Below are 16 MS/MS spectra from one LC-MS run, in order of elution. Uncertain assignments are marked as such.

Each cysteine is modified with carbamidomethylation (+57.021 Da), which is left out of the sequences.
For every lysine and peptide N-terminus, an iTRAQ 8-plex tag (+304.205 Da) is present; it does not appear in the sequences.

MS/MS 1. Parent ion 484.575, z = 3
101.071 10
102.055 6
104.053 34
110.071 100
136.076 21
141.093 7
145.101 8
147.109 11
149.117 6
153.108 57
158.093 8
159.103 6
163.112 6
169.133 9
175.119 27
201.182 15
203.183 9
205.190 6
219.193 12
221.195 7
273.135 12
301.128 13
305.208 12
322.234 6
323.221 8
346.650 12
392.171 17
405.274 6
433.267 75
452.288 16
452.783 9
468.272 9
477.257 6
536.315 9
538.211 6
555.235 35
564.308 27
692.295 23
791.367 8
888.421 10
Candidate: QMPVHYGCR, probability 0.99
Peak labels:
101.071 10 = Imm-Q
102.055 6 = none
104.053 34 = Imm-M
110.071 100 = Imm-H
136.076 21 = Imm-Y
141.093 7 = none
145.101 8 = none
147.109 11 = none
149.117 6 = none
153.108 57 = none
158.093 8 = y1-NH3
159.103 6 = none
163.112 6 = none
169.133 9 = none
175.119 27 = y1
201.182 15 = none
203.183 9 = none
205.190 6 = none
219.193 12 = none
221.195 7 = none
273.135 12 = int(HY-CO)
301.128 13 = int(HY)
305.208 12 = none
322.234 6 = none
323.221 8 = none
346.650 12 = y5²⁺
392.171 17 = y3
405.274 6 = a1
433.267 75 = b1
452.288 16 = none
452.783 9 = none
468.272 9 = none
477.257 6 = none
536.315 9 = a2
538.211 6 = y4-NH3
555.235 35 = y4
564.308 27 = b2
692.295 23 = y5
791.367 8 = y6
888.421 10 = y7

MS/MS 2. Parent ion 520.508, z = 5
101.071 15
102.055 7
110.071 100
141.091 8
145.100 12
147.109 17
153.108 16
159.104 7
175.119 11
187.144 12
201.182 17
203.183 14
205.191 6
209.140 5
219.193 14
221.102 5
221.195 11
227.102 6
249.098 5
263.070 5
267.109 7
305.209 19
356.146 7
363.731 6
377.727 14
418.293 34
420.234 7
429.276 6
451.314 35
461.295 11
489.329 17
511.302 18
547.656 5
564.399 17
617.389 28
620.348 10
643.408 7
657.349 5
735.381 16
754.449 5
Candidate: LAQHVKPEEHEQLK, probability 0.99
Peak labels:
101.071 15 = Imm-Q
102.055 7 = Imm-E
110.071 100 = Imm-H
141.091 8 = none
145.100 12 = none
147.109 17 = none
153.108 16 = none
159.104 7 = none
175.119 11 = none
187.144 12 = none
201.182 17 = none
203.183 14 = none
205.191 6 = none
209.140 5 = none
219.193 14 = none
221.102 5 = none
221.195 11 = none
227.102 6 = int(PE)
249.098 5 = int(EH-H2O)
263.070 5 = none
267.109 7 = int(EH)
305.209 19 = cleaved tag
356.146 7 = int(PEE)
363.731 6 = none
377.727 14 = b4²⁺
418.293 34 = b1
420.234 7 = none
429.276 6 = b6³⁺
451.314 35 = y1
461.295 11 = none
489.329 17 = b2
511.302 18 = none
547.656 5 = b9³⁺
564.399 17 = y2
617.389 28 = b3
620.348 10 = none
643.408 7 = b6²⁺
657.349 5 = y8²⁺
735.381 16 = none
754.449 5 = b4

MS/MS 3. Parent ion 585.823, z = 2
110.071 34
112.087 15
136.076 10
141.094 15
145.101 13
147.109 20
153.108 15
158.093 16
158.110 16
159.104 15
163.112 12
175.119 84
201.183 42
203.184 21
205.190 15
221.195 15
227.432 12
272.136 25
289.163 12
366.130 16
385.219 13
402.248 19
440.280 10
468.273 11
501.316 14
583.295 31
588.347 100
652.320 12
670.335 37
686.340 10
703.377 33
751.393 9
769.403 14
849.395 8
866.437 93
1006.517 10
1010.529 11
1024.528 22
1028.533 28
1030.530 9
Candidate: YDSVINR, probability 0.99
Peak labels:
110.071 34 = none
112.087 15 = Imm-R-NH3
136.076 10 = Imm-Y
141.094 15 = none
145.101 13 = none
147.109 20 = none
153.108 15 = none
158.093 16 = y1-NH3
158.110 16 = none
159.104 15 = none
163.112 12 = none
175.119 84 = y1
201.183 42 = none
203.184 21 = none
205.190 15 = none
221.195 15 = none
227.432 12 = none
272.136 25 = y2-NH3
289.163 12 = y2
366.130 16 = none
385.219 13 = y3-NH3
402.248 19 = y3
440.280 10 = a1
468.273 11 = b1
501.316 14 = y4
583.295 31 = b2
588.347 100 = y5
652.320 12 = b3-H2O
670.335 37 = b3
686.340 10 = y6-NH3
703.377 33 = y6
751.393 9 = b4-H2O
769.403 14 = b4
849.395 8 = none
866.437 93 = none
1006.517 10 = none
1010.529 11 = none
1024.528 22 = none
1028.533 28 = none
1030.530 9 = none

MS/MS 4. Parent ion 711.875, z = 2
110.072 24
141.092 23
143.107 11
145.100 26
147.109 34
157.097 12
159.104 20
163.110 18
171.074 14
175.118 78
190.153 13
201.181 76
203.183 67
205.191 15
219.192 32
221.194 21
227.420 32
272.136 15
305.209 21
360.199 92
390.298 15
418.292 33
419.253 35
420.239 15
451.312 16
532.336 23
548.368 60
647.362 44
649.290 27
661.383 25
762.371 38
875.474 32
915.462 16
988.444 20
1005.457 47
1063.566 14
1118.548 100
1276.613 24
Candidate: LNELSSDANR, probability 0.99
Peak labels:
110.072 24 = none
141.092 23 = none
143.107 11 = none
145.100 26 = none
147.109 34 = none
157.097 12 = none
159.104 20 = none
163.110 18 = none
171.074 14 = none
175.118 78 = y1
190.153 13 = none
201.181 76 = none
203.183 67 = none
205.191 15 = none
219.192 32 = none
221.194 21 = none
227.420 32 = none
272.136 15 = y2-NH3
305.209 21 = none
360.199 92 = y3
390.298 15 = a1
418.292 33 = b1
419.253 35 = none
420.239 15 = none
451.312 16 = none
532.336 23 = b2
548.368 60 = none
647.362 44 = none
649.290 27 = y6
661.383 25 = b3
762.371 38 = y7
875.474 32 = none
915.462 16 = none
988.444 20 = y9-NH3
1005.457 47 = y9
1063.566 14 = b7
1118.548 100 = none
1276.613 24 = none

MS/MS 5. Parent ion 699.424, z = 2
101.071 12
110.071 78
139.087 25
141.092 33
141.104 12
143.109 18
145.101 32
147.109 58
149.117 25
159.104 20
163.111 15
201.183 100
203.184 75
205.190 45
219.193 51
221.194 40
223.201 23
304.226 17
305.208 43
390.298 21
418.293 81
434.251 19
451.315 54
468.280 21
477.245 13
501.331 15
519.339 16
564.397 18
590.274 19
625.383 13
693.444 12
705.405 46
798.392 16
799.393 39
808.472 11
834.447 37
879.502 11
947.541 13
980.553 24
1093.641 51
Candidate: ITADELK, probability 0.80; or LTADELK, probability 0.20
These differ only by I and L, which have the same mass.
Peak labels for the first candidate:
101.071 12 = none
110.071 78 = none
139.087 25 = none
141.092 33 = none
141.104 12 = none
143.109 18 = none
145.101 32 = none
147.109 58 = none
149.117 25 = none
159.104 20 = none
163.111 15 = none
201.183 100 = none
203.184 75 = none
205.190 45 = none
219.193 51 = none
221.194 40 = none
223.201 23 = none
304.226 17 = none
305.208 43 = cleaved tag
390.298 21 = a1
418.293 81 = b1
434.251 19 = none
451.315 54 = y1
468.280 21 = none
477.245 13 = none
501.331 15 = b2-H2O
519.339 16 = b2
564.397 18 = y2
590.274 19 = none
625.383 13 = none
693.444 12 = y3
705.405 46 = b4
798.392 16 = none
799.393 39 = none
808.472 11 = y4
834.447 37 = b5
879.502 11 = y5
947.541 13 = b6
980.553 24 = y6
1093.641 51 = none

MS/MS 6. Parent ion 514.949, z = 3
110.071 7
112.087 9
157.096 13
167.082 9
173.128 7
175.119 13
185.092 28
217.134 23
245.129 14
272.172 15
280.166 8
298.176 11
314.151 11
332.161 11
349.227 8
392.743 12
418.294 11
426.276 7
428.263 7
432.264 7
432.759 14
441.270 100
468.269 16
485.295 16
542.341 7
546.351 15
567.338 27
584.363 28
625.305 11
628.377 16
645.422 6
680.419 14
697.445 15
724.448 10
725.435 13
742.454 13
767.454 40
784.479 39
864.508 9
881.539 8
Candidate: LQVLCPEHSR, probability 0.90
Peak labels:
110.071 7 = Imm-H
112.087 9 = Imm-R-NH3
157.096 13 = none
167.082 9 = none
173.128 7 = none
175.119 13 = y1
185.092 28 = none
217.134 23 = none
245.129 14 = y2-NH3
272.172 15 = none
280.166 8 = none
298.176 11 = none
314.151 11 = none
332.161 11 = none
349.227 8 = none
392.743 12 = none
418.294 11 = b1
426.276 7 = none
428.263 7 = none
432.264 7 = none
432.759 14 = none
441.270 100 = none
468.269 16 = none
485.295 16 = none
542.341 7 = none
546.351 15 = b2
567.338 27 = none
584.363 28 = none
625.305 11 = y5
628.377 16 = none
645.422 6 = b3
680.419 14 = none
697.445 15 = none
724.448 10 = none
725.435 13 = none
742.454 13 = none
767.454 40 = none
784.479 39 = none
864.508 9 = none
881.539 8 = none

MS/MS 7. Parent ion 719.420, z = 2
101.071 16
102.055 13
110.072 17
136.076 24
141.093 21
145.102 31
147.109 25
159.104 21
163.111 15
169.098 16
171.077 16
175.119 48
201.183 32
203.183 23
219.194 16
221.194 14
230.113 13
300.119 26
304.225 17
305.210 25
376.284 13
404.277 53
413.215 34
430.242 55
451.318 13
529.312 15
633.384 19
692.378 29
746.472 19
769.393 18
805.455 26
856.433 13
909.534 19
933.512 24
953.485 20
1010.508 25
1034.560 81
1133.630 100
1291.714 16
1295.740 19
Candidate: VTQLYVPASR, probability 0.99
Peak labels:
101.071 16 = Imm-Q
102.055 13 = none
110.072 17 = none
136.076 24 = Imm-Y
141.093 21 = none
145.102 31 = none
147.109 25 = none
159.104 21 = none
163.111 15 = none
169.098 16 = int(PA)
171.077 16 = none
175.119 48 = y1
201.183 32 = none
203.183 23 = none
219.194 16 = none
221.194 14 = none
230.113 13 = int(TQ)
300.119 26 = none
304.225 17 = none
305.210 25 = cleaved tag
376.284 13 = a1
404.277 53 = b1
413.215 34 = y4-NH3
430.242 55 = y4
451.318 13 = none
529.312 15 = y5
633.384 19 = b3
692.378 29 = y6
746.472 19 = b4
769.393 18 = none
805.455 26 = y7
856.433 13 = none
909.534 19 = b5
933.512 24 = y8
953.485 20 = none
1010.508 25 = none
1034.560 81 = y9
1133.630 100 = none
1291.714 16 = none
1295.740 19 = none

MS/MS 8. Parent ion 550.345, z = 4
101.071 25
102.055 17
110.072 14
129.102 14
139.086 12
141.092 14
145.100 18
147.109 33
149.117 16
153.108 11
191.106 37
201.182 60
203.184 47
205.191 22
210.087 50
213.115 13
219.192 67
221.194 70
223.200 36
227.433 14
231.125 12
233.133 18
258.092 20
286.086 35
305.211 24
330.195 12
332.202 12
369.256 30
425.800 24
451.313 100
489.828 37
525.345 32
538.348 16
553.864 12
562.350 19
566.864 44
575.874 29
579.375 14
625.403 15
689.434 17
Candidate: KLQATVQELQK, probability 0.99
Peak labels:
101.071 25 = Imm-Q
102.055 17 = Imm-E
110.072 14 = none
129.102 14 = none
139.086 12 = none
141.092 14 = none
145.100 18 = none
147.109 33 = none
149.117 16 = none
153.108 11 = none
191.106 37 = none
201.182 60 = none
203.184 47 = none
205.191 22 = none
210.087 50 = none
213.115 13 = none
219.192 67 = none
221.194 70 = none
223.200 36 = none
227.433 14 = none
231.125 12 = none
233.133 18 = none
258.092 20 = none
286.086 35 = none
305.211 24 = cleaved tag
330.195 12 = none
332.202 12 = none
369.256 30 = b1²⁺
425.800 24 = b2²⁺
451.313 100 = y1
489.828 37 = b3²⁺
525.345 32 = b4²⁺
538.348 16 = none
553.864 12 = none
562.350 19 = y2-NH3
566.864 44 = b5-H2O²⁺
575.874 29 = b5²⁺
579.375 14 = y2
625.403 15 = b6²⁺
689.434 17 = b7²⁺

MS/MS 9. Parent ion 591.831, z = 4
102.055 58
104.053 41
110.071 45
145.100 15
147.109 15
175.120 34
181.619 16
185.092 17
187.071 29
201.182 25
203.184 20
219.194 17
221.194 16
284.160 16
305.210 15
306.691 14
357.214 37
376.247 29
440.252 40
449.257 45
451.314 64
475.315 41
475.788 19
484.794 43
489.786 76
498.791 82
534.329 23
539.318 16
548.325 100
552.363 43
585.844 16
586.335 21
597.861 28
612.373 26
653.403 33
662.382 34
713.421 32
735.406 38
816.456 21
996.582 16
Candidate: AVHTPSVVVEMGEATTK, probability 0.99
Peak labels:
102.055 58 = Imm-E
104.053 41 = Imm-M
110.071 45 = Imm-H
145.100 15 = none
147.109 15 = none
175.120 34 = none
181.619 16 = none
185.092 17 = int(PS)
187.071 29 = int(GE)
201.182 25 = none
203.184 20 = none
219.194 17 = none
221.194 16 = none
284.160 16 = int(PSV)
305.210 15 = cleaved tag
306.691 14 = b3²⁺
357.214 37 = b4²⁺
376.247 29 = b1
440.252 40 = b6-H2O²⁺
449.257 45 = b6²⁺
451.314 64 = y1
475.315 41 = b2
475.788 19 = none
484.794 43 = none
489.786 76 = b7-H2O²⁺
498.791 82 = b7²⁺
534.329 23 = none
539.318 16 = b8-H2O²⁺
548.325 100 = b8²⁺
552.363 43 = y2
585.844 16 = none
586.335 21 = none
597.861 28 = b9²⁺
612.373 26 = b3
653.403 33 = y3
662.382 34 = b10²⁺
713.421 32 = b4
735.406 38 = none
816.456 21 = none
996.582 16 = b7

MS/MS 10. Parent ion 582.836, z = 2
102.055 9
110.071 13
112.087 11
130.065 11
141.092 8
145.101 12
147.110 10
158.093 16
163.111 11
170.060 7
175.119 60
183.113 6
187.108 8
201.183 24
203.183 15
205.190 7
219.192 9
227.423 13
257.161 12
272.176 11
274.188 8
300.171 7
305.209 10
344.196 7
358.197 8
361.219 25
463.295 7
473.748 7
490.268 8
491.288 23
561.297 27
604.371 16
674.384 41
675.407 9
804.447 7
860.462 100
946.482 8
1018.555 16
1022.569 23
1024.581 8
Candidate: WLAESVR, probability 0.98
Peak labels:
102.055 9 = Imm-E
110.071 13 = none
112.087 11 = Imm-R-NH3
130.065 11 = none
141.092 8 = none
145.101 12 = none
147.110 10 = none
158.093 16 = y1-NH3
163.111 11 = none
170.060 7 = none
175.119 60 = y1
183.113 6 = none
187.108 8 = int(SV)
201.183 24 = none
203.183 15 = none
205.190 7 = none
219.192 9 = none
227.423 13 = none
257.161 12 = y2-NH3
272.176 11 = none
274.188 8 = y2
300.171 7 = none
305.209 10 = none
344.196 7 = y3-NH3
358.197 8 = none
361.219 25 = y3
463.295 7 = a1
473.748 7 = none
490.268 8 = y4
491.288 23 = b1
561.297 27 = y5
604.371 16 = b2
674.384 41 = y6
675.407 9 = b3
804.447 7 = b4
860.462 100 = none
946.482 8 = none
1018.555 16 = none
1022.569 23 = none
1024.581 8 = none

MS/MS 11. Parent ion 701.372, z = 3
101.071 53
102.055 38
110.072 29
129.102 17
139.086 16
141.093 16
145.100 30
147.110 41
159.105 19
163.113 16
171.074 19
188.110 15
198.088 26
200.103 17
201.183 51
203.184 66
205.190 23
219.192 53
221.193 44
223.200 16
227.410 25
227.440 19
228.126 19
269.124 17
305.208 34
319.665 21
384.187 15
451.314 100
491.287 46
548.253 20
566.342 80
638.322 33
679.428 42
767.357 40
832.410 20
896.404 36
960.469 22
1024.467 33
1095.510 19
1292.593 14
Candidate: WM(ox)EEQAQSLIDK, probability 0.99
Peak labels:
101.071 53 = Imm-Q
102.055 38 = Imm-E
110.072 29 = none
129.102 17 = none
139.086 16 = none
141.093 16 = none
145.100 30 = none
147.110 41 = none
159.105 19 = none
163.113 16 = none
171.074 19 = none
188.110 15 = none
198.088 26 = none
200.103 17 = none
201.183 51 = none
203.184 66 = none
205.190 23 = none
219.192 53 = none
221.193 44 = none
223.200 16 = none
227.410 25 = none
227.440 19 = none
228.126 19 = none
269.124 17 = none
305.208 34 = cleaved tag
319.665 21 = none
384.187 15 = none
451.314 100 = y1
491.287 46 = b1
548.253 20 = none
566.342 80 = y2
638.322 33 = b2
679.428 42 = y3
767.357 40 = b3
832.410 20 = b4-CH4SO
896.404 36 = b4
960.469 22 = b5-CH4SO
1024.467 33 = b5
1095.510 19 = b6
1292.593 14 = b8-H2O

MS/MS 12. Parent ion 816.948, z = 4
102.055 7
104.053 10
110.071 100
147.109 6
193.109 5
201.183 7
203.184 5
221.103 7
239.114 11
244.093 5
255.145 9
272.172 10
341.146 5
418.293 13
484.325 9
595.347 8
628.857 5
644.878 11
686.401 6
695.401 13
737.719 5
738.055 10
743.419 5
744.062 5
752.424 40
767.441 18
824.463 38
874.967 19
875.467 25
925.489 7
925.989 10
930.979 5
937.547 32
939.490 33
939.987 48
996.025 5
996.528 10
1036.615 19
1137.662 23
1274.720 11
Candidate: LGTVRPSSSVTNMNEIHTVLGPGEVLPR, probability 0.99
Peak labels:
102.055 7 = Imm-E
104.053 10 = Imm-M
110.071 100 = Imm-H
147.109 6 = none
193.109 5 = none
201.183 7 = none
203.184 5 = none
221.103 7 = int(HT-H2O)
239.114 11 = int(HT)
244.093 5 = int(NE)
255.145 9 = y2-NH3
272.172 10 = y2
341.146 5 = int(GPGE)
418.293 13 = b1
484.325 9 = y4
595.347 8 = b9²⁺
628.857 5 = y12-H2O²⁺
644.878 11 = b10²⁺
686.401 6 = b11-H2O²⁺
695.401 13 = b11²⁺
737.719 5 = none
738.055 10 = none
743.419 5 = b12-H2O²⁺
744.062 5 = none
752.424 40 = b12²⁺
767.441 18 = y7
824.463 38 = y8
874.967 19 = b14²⁺
875.467 25 = b14²⁺ iso1
925.489 7 = none
925.989 10 = none
930.979 5 = b15-NH3²⁺
937.547 32 = y9
939.490 33 = b15²⁺
939.987 48 = b15²⁺ iso1
996.025 5 = b16²⁺
996.528 10 = b16²⁺ iso1
1036.615 19 = y10
1137.662 23 = y11
1274.720 11 = y12

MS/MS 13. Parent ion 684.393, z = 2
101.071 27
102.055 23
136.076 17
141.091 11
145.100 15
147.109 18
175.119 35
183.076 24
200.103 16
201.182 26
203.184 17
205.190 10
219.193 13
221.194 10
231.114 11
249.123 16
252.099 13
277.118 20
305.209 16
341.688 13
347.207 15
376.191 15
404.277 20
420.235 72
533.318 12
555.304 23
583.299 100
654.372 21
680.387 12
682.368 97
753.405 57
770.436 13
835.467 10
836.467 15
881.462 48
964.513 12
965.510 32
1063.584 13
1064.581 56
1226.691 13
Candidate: VEFVIETAR, probability 0.90
Peak labels:
101.071 27 = none
102.055 23 = Imm-E
136.076 17 = none
141.091 11 = none
145.100 15 = none
147.109 18 = none
175.119 35 = y1
183.076 24 = none
200.103 16 = none
201.182 26 = none
203.184 17 = none
205.190 10 = none
219.193 13 = none
221.194 10 = none
231.114 11 = none
249.123 16 = none
252.099 13 = none
277.118 20 = none
305.209 16 = none
341.688 13 = none
347.207 15 = y3
376.191 15 = none
404.277 20 = b1
420.235 72 = none
533.318 12 = b2
555.304 23 = none
583.299 100 = none
654.372 21 = none
680.387 12 = b3
682.368 97 = none
753.405 57 = none
770.436 13 = none
835.467 10 = y7
836.467 15 = none
881.462 48 = none
964.513 12 = y8
965.510 32 = none
1063.584 13 = none
1064.581 56 = none
1226.691 13 = none

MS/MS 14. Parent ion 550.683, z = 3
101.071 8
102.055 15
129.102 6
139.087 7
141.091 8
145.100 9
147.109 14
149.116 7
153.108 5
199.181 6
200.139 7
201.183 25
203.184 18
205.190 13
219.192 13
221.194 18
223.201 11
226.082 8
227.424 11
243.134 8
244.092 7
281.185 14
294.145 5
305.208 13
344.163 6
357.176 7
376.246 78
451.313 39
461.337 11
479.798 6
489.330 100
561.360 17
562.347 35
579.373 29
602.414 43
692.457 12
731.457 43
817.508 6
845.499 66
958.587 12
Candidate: AIIENLIQK, probability 0.99
Peak labels:
101.071 8 = Imm-Q
102.055 15 = Imm-E
129.102 6 = none
139.087 7 = none
141.091 8 = none
145.100 9 = none
147.109 14 = none
149.116 7 = none
153.108 5 = none
199.181 6 = none
200.139 7 = none
201.183 25 = none
203.184 18 = none
205.190 13 = none
219.192 13 = none
221.194 18 = none
223.201 11 = none
226.082 8 = int(EN-H2O)
227.424 11 = none
243.134 8 = int(IE)
244.092 7 = int(EN)
281.185 14 = none
294.145 5 = none
305.208 13 = none
344.163 6 = none
357.176 7 = int(IEN)
376.246 78 = b1
451.313 39 = y1
461.337 11 = a2
479.798 6 = none
489.330 100 = b2
561.360 17 = y2-H2O
562.347 35 = y2-NH3
579.373 29 = y2
602.414 43 = b3
692.457 12 = y3
731.457 43 = b4
817.508 6 = a5
845.499 66 = b5
958.587 12 = b6

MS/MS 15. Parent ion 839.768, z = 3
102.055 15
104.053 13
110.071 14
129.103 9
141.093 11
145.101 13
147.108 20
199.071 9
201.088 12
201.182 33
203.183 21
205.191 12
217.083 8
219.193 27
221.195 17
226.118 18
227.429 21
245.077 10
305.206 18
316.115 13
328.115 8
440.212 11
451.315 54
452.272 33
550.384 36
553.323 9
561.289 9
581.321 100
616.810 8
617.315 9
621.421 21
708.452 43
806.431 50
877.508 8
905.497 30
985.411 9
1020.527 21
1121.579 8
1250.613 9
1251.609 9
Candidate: FEPQVDTEAEDMISAVK, probability 0.99
Peak labels:
102.055 15 = Imm-E
104.053 13 = Imm-M
110.071 14 = none
129.103 9 = none
141.093 11 = none
145.101 13 = none
147.108 20 = none
199.071 9 = int(DT-H2O)
201.088 12 = int(EA)
201.182 33 = none
203.183 21 = none
205.191 12 = none
217.083 8 = int(DT)
219.193 27 = none
221.195 17 = none
226.118 18 = int(PQ)
227.429 21 = none
245.077 10 = int(ED)
305.206 18 = none
316.115 13 = int(AED)
328.115 8 = none
440.212 11 = int(PQVD)
451.315 54 = y1
452.272 33 = none
550.384 36 = y2
553.323 9 = a2
561.289 9 = none
581.321 100 = b2
616.810 8 = none
617.315 9 = none
621.421 21 = y3
708.452 43 = y4
806.431 50 = b4
877.508 8 = a5
905.497 30 = b5
985.411 9 = none
1020.527 21 = b6
1121.579 8 = b7
1250.613 9 = b8
1251.609 9 = b8 iso1

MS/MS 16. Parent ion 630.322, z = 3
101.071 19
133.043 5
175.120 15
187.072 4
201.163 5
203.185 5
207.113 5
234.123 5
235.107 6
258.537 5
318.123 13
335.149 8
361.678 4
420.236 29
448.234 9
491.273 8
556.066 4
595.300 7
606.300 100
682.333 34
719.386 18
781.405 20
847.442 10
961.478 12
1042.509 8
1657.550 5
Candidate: DADIQNFVSFICR, probability 0.99
Peak labels:
101.071 19 = Imm-Q
133.043 5 = Imm-C(cam)
175.120 15 = y1
187.072 4 = int(AD)
201.163 5 = none
203.185 5 = none
207.113 5 = int(SF-CO)
234.123 5 = none
235.107 6 = int(SF)
258.537 5 = none
318.123 13 = y2-NH3
335.149 8 = y2
361.678 4 = none
420.236 29 = b1
448.234 9 = y3
491.273 8 = b2
556.066 4 = none
595.300 7 = y4
606.300 100 = b3
682.333 34 = y5
719.386 18 = b4
781.405 20 = y6
847.442 10 = b5
961.478 12 = b6
1042.509 8 = y8
1657.550 5 = none

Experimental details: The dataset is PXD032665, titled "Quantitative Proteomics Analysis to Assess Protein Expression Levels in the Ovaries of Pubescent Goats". The sample originates from Capra hircus. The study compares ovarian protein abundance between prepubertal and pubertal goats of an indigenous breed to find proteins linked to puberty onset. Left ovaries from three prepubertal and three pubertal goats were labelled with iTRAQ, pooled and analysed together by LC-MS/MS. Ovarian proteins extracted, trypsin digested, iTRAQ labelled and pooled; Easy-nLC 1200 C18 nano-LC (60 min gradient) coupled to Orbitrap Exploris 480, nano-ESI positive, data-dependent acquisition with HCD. Recorded for this sample: strain: Anhui white goat; material: ovary; itraq mix: prepubertal and pubertal ovaries. The peptides result from digestion with trypsin.